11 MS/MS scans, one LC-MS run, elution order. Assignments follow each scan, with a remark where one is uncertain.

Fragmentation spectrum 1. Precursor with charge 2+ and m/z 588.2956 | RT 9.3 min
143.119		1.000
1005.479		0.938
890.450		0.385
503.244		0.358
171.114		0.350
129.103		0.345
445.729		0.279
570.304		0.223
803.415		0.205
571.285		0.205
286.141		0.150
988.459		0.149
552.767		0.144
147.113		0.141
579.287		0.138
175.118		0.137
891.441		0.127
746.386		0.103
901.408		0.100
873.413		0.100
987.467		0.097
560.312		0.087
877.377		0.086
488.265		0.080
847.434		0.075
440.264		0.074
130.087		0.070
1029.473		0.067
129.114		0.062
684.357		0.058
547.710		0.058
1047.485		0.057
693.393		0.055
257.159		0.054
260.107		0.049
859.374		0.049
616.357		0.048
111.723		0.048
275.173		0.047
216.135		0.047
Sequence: AVDSGWREQK
Estimated confidence: 0.99
Interpreted peaks:
129.10 → y1-H2O
129.11 → immonium R
130.09 → y1-NH3
143.12 → a2
147.11 → y1
171.11 → b2
257.16 → y2-H2O
275.17 → y2
286.14 → b3
445.73 → y7 2+
503.24 → y8 2+
552.77 → y9 2+
560.31 → y4
579.29 → precursor-H2O 2+
746.39 → y5
803.42 → y6
873.41 → y7-NH3
890.45 → y7
901.41 → b8
987.47 → y8-H2O
988.46 → y8-NH3
1005.48 → y8
1029.47 → b9

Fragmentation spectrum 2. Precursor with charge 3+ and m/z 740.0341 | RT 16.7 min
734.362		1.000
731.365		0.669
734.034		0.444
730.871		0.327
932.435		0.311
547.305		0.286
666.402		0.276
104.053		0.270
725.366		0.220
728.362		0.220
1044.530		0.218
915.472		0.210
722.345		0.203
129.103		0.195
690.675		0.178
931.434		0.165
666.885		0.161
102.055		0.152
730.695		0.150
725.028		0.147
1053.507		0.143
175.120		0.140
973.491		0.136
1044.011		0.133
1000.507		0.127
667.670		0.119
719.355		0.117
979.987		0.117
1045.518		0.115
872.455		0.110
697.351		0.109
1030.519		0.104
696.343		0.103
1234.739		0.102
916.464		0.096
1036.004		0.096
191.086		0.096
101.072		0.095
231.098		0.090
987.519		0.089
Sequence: no peptide assigned

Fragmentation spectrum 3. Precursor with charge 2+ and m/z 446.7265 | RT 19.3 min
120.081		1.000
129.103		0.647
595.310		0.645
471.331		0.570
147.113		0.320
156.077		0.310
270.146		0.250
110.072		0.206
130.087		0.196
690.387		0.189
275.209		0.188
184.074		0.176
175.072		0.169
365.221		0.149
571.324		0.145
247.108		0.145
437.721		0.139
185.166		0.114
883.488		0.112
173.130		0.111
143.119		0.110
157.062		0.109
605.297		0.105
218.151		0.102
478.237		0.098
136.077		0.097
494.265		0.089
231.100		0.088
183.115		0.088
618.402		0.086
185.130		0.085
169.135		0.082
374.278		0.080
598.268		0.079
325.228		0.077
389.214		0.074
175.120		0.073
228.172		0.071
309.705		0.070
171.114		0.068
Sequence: DS[Dehydrated]LTEFAK
Estimated confidence: 0.45
Could also be: D[Dehydrated]SLTEFAK [0.25]; DSLT[Dehydrated]EFAK [0.05]
Localization is not certain.
Interpreted peaks (first sequence):
120.08 → immonium F
129.10 → y1-H2O
130.09 → y1-NH3
147.11 → y1
157.06 → a2
183.12 → int. S[Dehydrated]L
218.15 → y2
231.10 → int. TE
270.15 → a3
365.22 → y3
389.21 → y7 2+
437.72 → precursor-H2O 2+
494.27 → y4
595.31 → y5
690.39 → y6-H2O

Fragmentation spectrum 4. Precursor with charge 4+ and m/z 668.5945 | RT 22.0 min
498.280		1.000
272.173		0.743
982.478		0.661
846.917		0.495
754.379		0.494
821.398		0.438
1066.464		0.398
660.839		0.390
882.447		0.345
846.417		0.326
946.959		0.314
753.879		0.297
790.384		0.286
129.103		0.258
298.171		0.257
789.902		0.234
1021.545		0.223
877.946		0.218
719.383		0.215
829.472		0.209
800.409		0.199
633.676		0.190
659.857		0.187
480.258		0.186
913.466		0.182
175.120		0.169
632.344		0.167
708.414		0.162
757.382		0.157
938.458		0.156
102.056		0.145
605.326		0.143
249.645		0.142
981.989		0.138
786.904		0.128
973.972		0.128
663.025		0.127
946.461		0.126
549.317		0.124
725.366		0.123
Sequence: RAAAQPLAEAN[Deamidated]AGSVFRNPPGDYAAR
Estimated confidence: 0.50
Could also be: RAAAQPLAEANAGSVFRN[Deamidated]PPGDYAAR [0.30]
Localization is not certain.
Interpreted peaks (first sequence):
102.06 → immonium E
175.12 → y1
249.65 → b5 2+
298.17 → b6 2+
480.26 → y4
498.28 → b5
708.41 → b7
725.37 → y13 2+
753.88 → y14 2+
754.38 → y14 2+ M+1
846.42 → y8
846.92 → y16 2+
882.45 → y17 2+
913.47 → b18 2+
946.96 → y18 2+
973.97 → y19-NH3 2+
982.48 → y19 2+

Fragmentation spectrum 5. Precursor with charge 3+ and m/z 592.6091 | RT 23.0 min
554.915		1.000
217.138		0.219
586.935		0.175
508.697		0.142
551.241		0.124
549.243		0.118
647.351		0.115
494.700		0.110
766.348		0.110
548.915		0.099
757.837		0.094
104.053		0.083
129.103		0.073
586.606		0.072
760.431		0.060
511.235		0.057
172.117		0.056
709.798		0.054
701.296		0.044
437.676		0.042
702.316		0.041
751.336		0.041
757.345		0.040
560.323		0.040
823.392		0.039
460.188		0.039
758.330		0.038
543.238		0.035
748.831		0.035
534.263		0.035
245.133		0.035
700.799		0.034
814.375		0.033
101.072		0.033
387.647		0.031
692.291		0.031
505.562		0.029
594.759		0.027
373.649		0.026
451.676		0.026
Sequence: MIQYAEQNLSSGQRI plus a calcium ion in place of two protons (+37.947 Da), site not determined
Estimated confidence: 0.40
Interpreted peaks:
101.07 → immonium Q
104.05 → immonium M
217.14 → a2
245.13 → b2
511.24 → y13 3+
560.32 → y5
586.61 → precursor-H2O 3+
586.94 → precursor-NH3 3+
647.35 → y6
702.32 → y12 2+
757.35 → y13-H2O 2+
757.84 → y13-NH3 2+
760.43 → y7
766.35 → y13 2+
814.38 → y14-NH3 2+

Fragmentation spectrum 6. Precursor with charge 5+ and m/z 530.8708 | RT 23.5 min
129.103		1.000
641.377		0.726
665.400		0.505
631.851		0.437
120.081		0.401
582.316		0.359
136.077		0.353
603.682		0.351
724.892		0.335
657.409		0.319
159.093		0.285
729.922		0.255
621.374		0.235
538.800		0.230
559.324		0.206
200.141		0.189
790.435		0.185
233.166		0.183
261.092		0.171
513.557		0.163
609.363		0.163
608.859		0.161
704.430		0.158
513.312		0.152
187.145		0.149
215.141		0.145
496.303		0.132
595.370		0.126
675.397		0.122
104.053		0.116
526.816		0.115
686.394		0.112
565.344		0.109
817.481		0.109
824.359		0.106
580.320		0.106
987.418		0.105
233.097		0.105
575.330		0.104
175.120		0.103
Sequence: LTPRGPDDEGYWVSPHVAFGHRR with an M+1 precursor
Estimated confidence: 0.90
Interpreted peaks:
120.08 → immonium F
136.08 → immonium Y
159.09 → immonium W
175.12 → y1
187.15 → a2
215.14 → b2
538.80 → y9 2+
582.32 → y10 2+
631.85 → y11 2+
724.89 → y12 2+

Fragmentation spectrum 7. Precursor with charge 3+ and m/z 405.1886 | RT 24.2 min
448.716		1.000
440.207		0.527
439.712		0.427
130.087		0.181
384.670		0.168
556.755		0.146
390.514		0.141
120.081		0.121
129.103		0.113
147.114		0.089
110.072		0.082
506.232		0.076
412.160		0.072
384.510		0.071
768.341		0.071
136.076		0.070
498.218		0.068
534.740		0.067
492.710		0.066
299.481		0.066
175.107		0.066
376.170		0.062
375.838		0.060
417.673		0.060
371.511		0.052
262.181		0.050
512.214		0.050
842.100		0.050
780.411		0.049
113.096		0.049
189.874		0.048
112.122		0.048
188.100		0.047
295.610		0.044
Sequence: TTDPGALEMLK plus a calcium ion in place of two protons (+37.947 Da), site not determined
Estimated confidence: 0.40
Interpreted peaks:
129.10 → y1-H2O
130.09 → y1-NH3
147.11 → y1
175.11 → a2
299.48 → y8 3+
439.71 → y8-H2O 2+
440.21 → y8-NH3 2+
448.72 → y8 2+
506.23 → y9 2+
556.76 → y10 2+

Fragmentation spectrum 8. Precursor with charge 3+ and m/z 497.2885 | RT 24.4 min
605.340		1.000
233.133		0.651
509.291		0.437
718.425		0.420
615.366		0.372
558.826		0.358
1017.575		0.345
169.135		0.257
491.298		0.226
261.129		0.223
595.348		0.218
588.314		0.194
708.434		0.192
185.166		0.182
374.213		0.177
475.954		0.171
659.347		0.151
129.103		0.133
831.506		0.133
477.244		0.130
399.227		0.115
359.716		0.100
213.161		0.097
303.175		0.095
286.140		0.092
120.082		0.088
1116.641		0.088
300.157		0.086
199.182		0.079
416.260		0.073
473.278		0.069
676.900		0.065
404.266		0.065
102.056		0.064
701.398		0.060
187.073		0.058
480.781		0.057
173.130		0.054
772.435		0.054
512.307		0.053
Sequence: M[Oxidation]IIVGELINSTRK
Estimated confidence: 0.90
Interpreted peaks:
102.06 → immonium E
129.10 → y1-H2O
185.17 → int. IV-CO
187.07 → int. GE
213.16 → int. IV
233.13 → a2
261.13 → b2
286.14 → int. VGE
300.16 → int. GEL
303.18 → y5 2+
359.72 → y6 2+
374.21 → b3
399.23 → int. IVGE
404.27 → y3
416.26 → y7 2+
473.28 → b4
475.95 → precursor-CH4SO 3+
480.78 → y8 2+
491.30 → y4
509.29 → y9 2+
558.83 → y10 2+
588.31 → y5-NH3
595.35 → b6-CH4SO
605.34 → y5
615.37 → y11 2+
659.35 → b6
701.40 → y6-NH3
708.43 → b7-CH4SO
718.43 → y6
772.44 → b7
831.51 → y7
1017.58 → y9
1116.64 → y10

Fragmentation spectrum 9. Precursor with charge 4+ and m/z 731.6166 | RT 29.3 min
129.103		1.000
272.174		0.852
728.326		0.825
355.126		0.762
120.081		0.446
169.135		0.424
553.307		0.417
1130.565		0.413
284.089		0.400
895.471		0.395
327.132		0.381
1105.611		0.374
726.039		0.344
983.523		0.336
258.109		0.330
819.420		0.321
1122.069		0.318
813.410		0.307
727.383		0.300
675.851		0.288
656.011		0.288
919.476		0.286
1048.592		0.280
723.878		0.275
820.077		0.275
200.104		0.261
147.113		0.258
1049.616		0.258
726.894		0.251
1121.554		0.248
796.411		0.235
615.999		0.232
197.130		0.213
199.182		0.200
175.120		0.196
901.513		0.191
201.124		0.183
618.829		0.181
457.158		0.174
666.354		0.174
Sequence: EGDALPVSAFSGREDGT[Dehydrated]FPLGTAAYEKR
Estimated confidence: 0.10
Could also be: EGDALPVSAFSGRED[Dehydrated]GTFPLGTAAYEKR [0.05]; EGDALPVS[Dehydrated]AFSGREDGTFPLGTAAYEKR [0.05]; EGDALPVSAFS[Dehydrated]GREDGTFPLGTAAYEKR [0.05]
Localization is not certain.
Interpreted peaks (first sequence):
120.08 → immonium F
175.12 → y1
284.09 → b3-H2O
355.13 → b4-H2O
553.31 → y10 2+
666.35 → y5
813.41 → y23 3+
895.47 → y8
1105.61 → y10
1121.55 → y21 2+

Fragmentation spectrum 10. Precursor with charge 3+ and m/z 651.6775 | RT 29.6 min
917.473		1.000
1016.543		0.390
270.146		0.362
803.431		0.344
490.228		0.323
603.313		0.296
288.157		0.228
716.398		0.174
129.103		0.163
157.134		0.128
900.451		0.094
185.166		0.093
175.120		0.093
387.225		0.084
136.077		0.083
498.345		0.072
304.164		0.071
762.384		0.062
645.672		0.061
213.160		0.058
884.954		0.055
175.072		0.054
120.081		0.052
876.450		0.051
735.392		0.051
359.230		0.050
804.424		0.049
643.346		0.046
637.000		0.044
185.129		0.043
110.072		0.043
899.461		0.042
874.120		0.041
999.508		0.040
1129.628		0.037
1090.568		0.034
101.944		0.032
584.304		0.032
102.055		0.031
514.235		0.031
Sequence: none found

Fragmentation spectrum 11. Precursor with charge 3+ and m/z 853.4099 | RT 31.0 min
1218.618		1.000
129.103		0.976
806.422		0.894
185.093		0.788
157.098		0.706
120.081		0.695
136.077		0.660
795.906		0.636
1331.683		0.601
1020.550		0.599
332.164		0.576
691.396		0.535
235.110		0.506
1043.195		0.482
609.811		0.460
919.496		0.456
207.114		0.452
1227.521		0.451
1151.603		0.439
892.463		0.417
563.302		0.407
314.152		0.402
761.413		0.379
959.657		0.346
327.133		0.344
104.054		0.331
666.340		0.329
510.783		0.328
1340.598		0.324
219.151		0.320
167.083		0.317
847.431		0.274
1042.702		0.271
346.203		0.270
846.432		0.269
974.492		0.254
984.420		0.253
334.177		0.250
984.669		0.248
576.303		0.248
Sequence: MVHTPW[Dioxidation]NEEAIPFQEAAEIGTR
Estimated confidence: 0.35
Interpreted peaks:
104.05 → immonium M
120.08 → immonium F
609.81 → y11 2+
846.43 → y8
847.43 → y8 M+1
974.49 → y9
1218.62 → y11
1227.52 → b10
1331.68 → y12
1340.60 → b11

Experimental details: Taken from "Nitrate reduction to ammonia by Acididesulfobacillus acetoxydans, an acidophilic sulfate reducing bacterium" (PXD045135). Species of origin: Acididesulfobacillus acetoxydans. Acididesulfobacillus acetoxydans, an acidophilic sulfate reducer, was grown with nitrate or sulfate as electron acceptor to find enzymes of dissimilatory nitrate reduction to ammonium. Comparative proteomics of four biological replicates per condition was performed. Sample details: strain: DSM 29876; material: cells; medium: anoxic basal medium with glycerol and yeast extract; time: mid-exponential phase; treatment: sulfate as electron acceptor (20 mM sulfate). Proteins were proteolysed with trypsin. Peptides were fragmented with HCD and the spectra were recorded on Orbitrap Exploris 480.